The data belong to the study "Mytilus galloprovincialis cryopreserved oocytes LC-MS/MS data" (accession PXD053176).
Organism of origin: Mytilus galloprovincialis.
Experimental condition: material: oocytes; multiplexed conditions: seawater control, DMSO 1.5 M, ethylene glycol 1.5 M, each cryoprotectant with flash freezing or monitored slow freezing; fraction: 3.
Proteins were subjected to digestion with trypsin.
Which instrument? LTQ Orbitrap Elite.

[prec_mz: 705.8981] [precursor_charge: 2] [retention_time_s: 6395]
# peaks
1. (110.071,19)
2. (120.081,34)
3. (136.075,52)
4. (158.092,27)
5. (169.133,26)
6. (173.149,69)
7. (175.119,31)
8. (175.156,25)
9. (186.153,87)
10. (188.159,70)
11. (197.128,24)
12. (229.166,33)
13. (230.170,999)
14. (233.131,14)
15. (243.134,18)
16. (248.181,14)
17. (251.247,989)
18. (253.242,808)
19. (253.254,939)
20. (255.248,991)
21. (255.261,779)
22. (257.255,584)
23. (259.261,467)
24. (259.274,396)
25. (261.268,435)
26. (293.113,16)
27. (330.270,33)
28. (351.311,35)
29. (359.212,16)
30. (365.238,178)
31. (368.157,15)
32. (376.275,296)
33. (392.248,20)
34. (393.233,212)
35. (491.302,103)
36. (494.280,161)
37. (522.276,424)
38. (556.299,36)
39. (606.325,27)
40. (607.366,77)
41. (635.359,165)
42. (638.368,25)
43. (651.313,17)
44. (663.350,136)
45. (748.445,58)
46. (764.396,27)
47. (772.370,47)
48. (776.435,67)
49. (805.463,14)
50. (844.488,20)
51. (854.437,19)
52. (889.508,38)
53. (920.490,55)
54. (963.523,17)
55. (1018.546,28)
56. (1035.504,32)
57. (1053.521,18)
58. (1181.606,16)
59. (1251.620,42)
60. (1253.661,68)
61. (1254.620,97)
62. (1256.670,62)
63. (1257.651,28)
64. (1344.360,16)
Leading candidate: (tmt)-YEIIGDDK(tmt) (almost certain, 99%)
Elemental formula: C58[13C]8H105N11[15N]2O20
Monoisotopic mass: 1409.7808 Da
Precursor error: +0.6 ppm
Intensity explained: 28%
Bond coverage: 7 of 7
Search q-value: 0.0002
Protein: Protocadherin Fat 4 (MGAL_10B068602, A0A8B6FW24)
Residues: 183-190
Species: Mytilus galloprovincialis
Measured neutral mass: 1409.782 Da
Order not shown by the fragments: none
Assignments:
230.170  intact tag
522.276  b2
376.275  y1
393.233  b1
365.238  a1
635.359  b3
494.280  a2
663.350  y4
491.302  y2
607.366  a3
776.435  y5
748.445  b4
920.490  b6
136.075  immonium Y
606.325  y3
805.463  b5